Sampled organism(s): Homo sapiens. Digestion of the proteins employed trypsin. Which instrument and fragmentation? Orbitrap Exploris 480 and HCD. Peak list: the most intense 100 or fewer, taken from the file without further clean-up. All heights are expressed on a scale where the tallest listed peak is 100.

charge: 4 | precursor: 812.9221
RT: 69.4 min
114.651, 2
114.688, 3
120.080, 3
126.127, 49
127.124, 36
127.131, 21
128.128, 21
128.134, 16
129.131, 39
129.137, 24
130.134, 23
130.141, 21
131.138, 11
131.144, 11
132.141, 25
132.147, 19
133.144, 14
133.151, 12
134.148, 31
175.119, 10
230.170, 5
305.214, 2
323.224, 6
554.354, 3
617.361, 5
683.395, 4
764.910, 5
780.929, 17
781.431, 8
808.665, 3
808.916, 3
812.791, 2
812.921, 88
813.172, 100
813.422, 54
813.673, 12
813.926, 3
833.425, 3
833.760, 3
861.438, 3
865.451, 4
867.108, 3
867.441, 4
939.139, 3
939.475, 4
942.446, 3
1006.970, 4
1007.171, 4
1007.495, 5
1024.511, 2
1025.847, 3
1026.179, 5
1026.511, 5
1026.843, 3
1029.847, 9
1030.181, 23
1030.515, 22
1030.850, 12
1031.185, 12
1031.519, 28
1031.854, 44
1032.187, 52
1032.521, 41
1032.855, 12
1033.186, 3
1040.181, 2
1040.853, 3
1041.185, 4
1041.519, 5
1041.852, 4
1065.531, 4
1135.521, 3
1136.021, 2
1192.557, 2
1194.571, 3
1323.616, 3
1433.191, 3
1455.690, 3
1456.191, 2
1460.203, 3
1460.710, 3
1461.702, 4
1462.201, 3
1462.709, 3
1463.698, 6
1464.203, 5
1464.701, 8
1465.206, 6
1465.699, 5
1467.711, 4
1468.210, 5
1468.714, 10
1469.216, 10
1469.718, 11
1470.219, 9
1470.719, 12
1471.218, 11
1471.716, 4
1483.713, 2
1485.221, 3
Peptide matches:
  [TMTpro]-EK[TMTpro]LQEEM[Dioxidation]LQREEAENTLQSFR	90%
Molecular formula: C125[13C]14H228N34[15N]4O48S
Error: -1.4 ppm
Backbone bonds with an ion: 13 of 20
Protein: Vimentin (VIM, P08670)
Protein positions: 187-207
Measured neutral mass: 3247.659 Da
Order taken from the database: K2-L3, L8-R10, A13-E14, L17-F20
Fragment assignments: [(813.172, "prec^4 iso1"), (812.921, "prec^4"), (813.422, "prec^4 iso2"), (126.127, "reporter ion"), (129.131, "reporter ion"), (127.124, "reporter ion"), (134.148, "reporter ion"), (132.141, "reporter ion"), (129.137, "reporter ion"), (130.134, "reporter ion"), (127.131, "reporter ion"), (128.128, "reporter ion"), (130.141, "reporter ion"), (132.147, "reporter ion"), (128.134, "reporter ion"), (133.144, "reporter ion"), (133.151, "reporter ion"), (813.673, "prec^4 iso3"), (131.138, "reporter ion"), (131.144, "reporter ion"), (175.119, "y_1"), (764.910, "b_7^2"), (683.395, "b_6^2"), (867.441, "b_16^3 iso1"), (1065.531, "y_9"), (865.451, "y_7"), (939.475, "y_20^3 iso1"), (1006.970, "y_16^2"), (808.665, "prec-NH3^4"), (833.760, "b_15^3 iso1"), (833.425, "b_15^3"), (1135.521, "y_18^2"), (120.080, "imm. F"), (1323.616, "y_11"), (939.139, "y_20^3"), (867.108, "b_16^3"), (1194.571, "y_10"), (808.916, "prec-NH3^4 iso1"), (942.446, "y_15^2"), (554.354, "b_4^2"), (305.214, "cleaved tag"), (1136.021, "y_18^2 iso1")]